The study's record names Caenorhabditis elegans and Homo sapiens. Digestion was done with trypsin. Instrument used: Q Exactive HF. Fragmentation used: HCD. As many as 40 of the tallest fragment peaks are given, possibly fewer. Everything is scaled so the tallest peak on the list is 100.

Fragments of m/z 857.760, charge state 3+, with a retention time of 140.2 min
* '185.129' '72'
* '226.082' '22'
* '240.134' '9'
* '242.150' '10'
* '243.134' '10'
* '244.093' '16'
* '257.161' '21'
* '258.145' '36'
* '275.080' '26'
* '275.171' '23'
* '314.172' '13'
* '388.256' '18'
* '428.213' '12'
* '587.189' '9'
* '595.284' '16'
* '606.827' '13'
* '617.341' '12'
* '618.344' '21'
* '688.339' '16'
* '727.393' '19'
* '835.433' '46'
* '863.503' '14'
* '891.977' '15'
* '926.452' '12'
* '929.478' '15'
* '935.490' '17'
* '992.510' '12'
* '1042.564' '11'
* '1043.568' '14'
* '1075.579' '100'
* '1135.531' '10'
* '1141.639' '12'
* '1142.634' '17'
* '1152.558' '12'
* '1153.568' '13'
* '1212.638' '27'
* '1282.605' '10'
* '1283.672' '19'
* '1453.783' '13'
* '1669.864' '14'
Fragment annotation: 185.129 b2; 226.082 internal EN-H2O; 242.150 internal LQ; 243.134 internal LE; 244.093 internal EN; 257.161 y2-H2O; 258.145 y2-NH3; 275.080 internal NC[Carbamidomethyl]; 275.171 y2; 314.172 b3; 388.256 y3; 428.213 b4; 606.827 y10 2+; 727.393 y13 2+; 835.433 y15 2+; 863.503 y7; 891.977 y16 2+; 935.490 y17 2+; 992.510 y18 2+; 1075.579 y9; 1212.638 y10; 1283.672 y11; 1453.783 y13; 1669.864 y15
Sequence: ALENC[Carbamidomethyl]NSISEGLAHPDLTNFLQK
How sure: 0.99
Other candidates: n/a
PTMs: carbamidomethylation on C5 | Calculated monoisotopic mass: 2570.2435 Da | Explained intensity: 74% | Bonds covered: 14 of 22 | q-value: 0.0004 | Protein match: Nucleolar protein 56 (nol-56, Q21276) | Specificity: one end was not made by the enzyme | Residues the ladder does not order: A1-L2, S9-E10, G11-L12, P15-D16, L17-F20, Q22-K23